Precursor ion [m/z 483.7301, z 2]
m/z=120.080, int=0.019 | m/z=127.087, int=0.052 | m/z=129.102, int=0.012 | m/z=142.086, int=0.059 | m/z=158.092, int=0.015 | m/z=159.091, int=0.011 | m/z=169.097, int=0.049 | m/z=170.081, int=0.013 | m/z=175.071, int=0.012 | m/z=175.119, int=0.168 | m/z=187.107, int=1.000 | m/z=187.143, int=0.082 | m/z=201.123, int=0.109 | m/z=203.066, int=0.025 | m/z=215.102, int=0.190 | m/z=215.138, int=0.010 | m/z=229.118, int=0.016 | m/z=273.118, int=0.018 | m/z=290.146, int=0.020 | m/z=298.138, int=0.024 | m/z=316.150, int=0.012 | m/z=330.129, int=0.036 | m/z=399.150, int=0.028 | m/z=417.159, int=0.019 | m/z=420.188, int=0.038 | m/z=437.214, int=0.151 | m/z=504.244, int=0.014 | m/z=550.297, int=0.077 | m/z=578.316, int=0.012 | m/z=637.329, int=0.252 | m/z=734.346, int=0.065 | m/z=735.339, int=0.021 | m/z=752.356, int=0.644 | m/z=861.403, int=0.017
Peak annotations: {"187.11": "a2", "752.36": "y6", "637.33": "y5", "215.10": "b2", "175.12": "y1", "437.21": "y3", "201.12": "int SI", "550.30": "y4", "734.35": "y6-18", "420.19": "y3-17", "330.13": "b3", "399.15": "b4-18", "203.07": "int DS", "298.14": "int DSI-18", "290.15": "y2", "417.16": "b4", "120.08": "immonium F", "273.12": "y2-17", "158.09": "y1-17", "316.15": "int DSI", "175.07": "int DS-28"}
Likeliest peptide: DVDSIFDR, secure
PTMs: none | Elemental formula: C41H63N11O16 | Mass error: +0.2 ppm | Explained intensity: 89% | Backbone bonds with an ion: 6 of 7 | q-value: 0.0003

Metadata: The analysed material came from Marchantia polymorpha. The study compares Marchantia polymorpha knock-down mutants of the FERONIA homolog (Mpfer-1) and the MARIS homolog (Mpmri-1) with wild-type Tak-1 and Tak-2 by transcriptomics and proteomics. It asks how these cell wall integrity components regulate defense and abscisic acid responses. Proteolytic enzyme: trypsin. Instrument and fragmentation method: Q Exactive Plus, HCD.